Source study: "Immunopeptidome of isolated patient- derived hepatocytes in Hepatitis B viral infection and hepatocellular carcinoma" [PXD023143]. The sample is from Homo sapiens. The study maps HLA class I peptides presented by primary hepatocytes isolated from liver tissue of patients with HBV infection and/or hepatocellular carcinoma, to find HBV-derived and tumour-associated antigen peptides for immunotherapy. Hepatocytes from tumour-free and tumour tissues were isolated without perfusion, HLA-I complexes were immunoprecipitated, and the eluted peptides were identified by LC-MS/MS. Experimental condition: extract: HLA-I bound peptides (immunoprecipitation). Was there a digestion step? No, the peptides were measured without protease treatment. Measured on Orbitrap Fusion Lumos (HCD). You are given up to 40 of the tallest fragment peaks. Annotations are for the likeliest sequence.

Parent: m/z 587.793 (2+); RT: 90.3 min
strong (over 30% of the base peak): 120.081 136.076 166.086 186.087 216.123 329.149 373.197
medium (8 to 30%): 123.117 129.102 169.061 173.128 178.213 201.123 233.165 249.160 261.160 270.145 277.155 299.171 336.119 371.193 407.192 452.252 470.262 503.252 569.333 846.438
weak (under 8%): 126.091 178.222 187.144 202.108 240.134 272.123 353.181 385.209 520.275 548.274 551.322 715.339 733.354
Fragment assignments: 166.086: y1 +F, 329.149: y2 +Y, 186.087: b2 +GQ, 299.171: b3 +I, 733.354: b7, 846.438: b8 +L, 169.061: b2-NH3, 715.339: b7-H2O, 249.160: IY-CO internal, 272.123: GDV internal, 277.155: IY internal, 336.119: YGD internal, 385.209: GDVL internal, 120.081: immonium F, 136.076: immonium Y
Proposed peptides:
1. GQIYGDVLYF	99%
Molecular formula: C57H79N11O16 | Calculated mass: 1173.5706 Da | Backbone bonds with an ion: 5 of 9 | Precursor neutral mass: 1173.571 Da